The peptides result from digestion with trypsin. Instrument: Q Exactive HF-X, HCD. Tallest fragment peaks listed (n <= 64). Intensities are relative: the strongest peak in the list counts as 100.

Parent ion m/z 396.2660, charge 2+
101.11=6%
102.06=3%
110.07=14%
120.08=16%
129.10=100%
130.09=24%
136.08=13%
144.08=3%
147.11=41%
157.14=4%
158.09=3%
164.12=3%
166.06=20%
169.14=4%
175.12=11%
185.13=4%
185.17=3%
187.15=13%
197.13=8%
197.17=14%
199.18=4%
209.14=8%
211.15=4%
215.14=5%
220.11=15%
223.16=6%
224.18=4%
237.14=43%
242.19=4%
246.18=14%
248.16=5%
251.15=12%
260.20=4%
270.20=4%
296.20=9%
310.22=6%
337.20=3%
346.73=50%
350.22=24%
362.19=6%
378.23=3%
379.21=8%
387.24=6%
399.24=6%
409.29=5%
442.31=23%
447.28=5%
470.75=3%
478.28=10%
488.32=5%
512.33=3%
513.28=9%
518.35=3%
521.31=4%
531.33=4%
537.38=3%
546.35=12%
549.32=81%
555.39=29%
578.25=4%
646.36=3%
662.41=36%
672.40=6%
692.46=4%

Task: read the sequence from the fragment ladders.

Precursor m/z 396.2660 at 2+ works out to 790.517 Da neutral mass.

In the y series, reading runs from the C-terminus and begins at water plus a proton (19.018):
y1 147.11: +128.09 = K
y2 246.18: +99.07 = V
y4 442.31: +196.13 = perhaps P + V (order unknown)
y5 555.39: +113.08 = L/I
y6 692.46: +137.07 = H
From the final y ion to the whole peptide (MH+): 99.06 = V

b ladder (N-terminus first), start = proton (1.007):
b2 237.14: +236.13 = perhaps H + V (order unknown)
b3 350.22: +113.08 = L/I
b4 447.28: +97.06 = P
b5 546.35: +99.07 = V
(MH+ - H2O) less the final b ion: 227.16 = perhaps K + V (order unknown)

The peptide comes out as VHLPVVK, calculated mass 790.507 Da. These steps cannot tell L from I.

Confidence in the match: confident
Marked peaks: y1-18 at 129.10, y6(2+) at 346.73, b2 at 237.14, y1 at 147.11, y5 at 555.39, b3 at 350.22, y1-17 at 130.09, y4 at 442.31, Imm-H at 110.07, y2 at 246.18, b5 at 546.35, internal-PVV at 296.20, a2 at 209.14, Imm-K at 101.11, internal-LPV at 310.22, internal-LPVV at 409.29, b4 at 447.28, y6 at 692.46, a5 at 518.35
Looks chimeric with: KIAVFGR, charge 2, m/z 395.76; its peaks: y1 at 175.12, y3 at 379.21, y4 at 478.28, y5 at 549.32, y6 at 662.41